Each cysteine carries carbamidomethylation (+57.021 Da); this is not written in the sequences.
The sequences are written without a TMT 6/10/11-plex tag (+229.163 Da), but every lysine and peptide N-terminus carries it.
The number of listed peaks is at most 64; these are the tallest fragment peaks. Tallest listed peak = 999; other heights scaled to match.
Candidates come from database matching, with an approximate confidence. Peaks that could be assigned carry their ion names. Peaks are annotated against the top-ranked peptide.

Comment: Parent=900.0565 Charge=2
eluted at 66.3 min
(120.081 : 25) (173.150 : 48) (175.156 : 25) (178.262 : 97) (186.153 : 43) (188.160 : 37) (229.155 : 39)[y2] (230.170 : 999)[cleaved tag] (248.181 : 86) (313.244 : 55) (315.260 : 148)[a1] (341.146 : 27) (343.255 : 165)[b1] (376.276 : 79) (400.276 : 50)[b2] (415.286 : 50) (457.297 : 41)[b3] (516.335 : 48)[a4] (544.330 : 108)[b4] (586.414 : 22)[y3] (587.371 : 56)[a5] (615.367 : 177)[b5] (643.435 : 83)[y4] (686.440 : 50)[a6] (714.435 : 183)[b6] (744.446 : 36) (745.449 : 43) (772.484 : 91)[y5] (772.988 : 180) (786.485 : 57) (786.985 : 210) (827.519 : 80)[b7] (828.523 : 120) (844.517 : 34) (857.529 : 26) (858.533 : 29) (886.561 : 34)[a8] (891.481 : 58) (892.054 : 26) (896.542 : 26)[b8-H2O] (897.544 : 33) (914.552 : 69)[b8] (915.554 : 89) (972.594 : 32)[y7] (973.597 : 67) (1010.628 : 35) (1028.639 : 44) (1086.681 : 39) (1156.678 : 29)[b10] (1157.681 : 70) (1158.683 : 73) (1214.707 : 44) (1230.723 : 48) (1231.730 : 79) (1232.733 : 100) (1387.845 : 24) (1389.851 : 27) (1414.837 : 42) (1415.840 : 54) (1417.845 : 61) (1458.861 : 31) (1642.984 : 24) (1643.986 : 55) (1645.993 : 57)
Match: LGGSAVISLEGKPL
Reliability: 99%
Modifications: only the fixed ones
Formula: C76[13C]8H145N17[15N]2O23
Calculated monoisotopic mass: 1798.0970 Da
Precursor error: +0.8 ppm
From protein: Cofilin 1, non-muscle (Cfl1, G3IDM2)
Protein positions: 153-166
Protein's organism: Cricetulus griseus
Measured neutral mass: 1798.098 Da
Order not shown by the fragments: P13-L14

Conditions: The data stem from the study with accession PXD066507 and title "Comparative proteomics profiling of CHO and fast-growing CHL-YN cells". The material is from Cricetulus griseus. Sample details: tmt channels: CHO-K1-IgG cells, CHL-YN-IgG cells, lung tissue (triplicates); fraction: 12. The digesting enzyme was trypsin. Spectra were acquired by HCD fragmentation; the instrument was Orbitrap Fusion Lumos.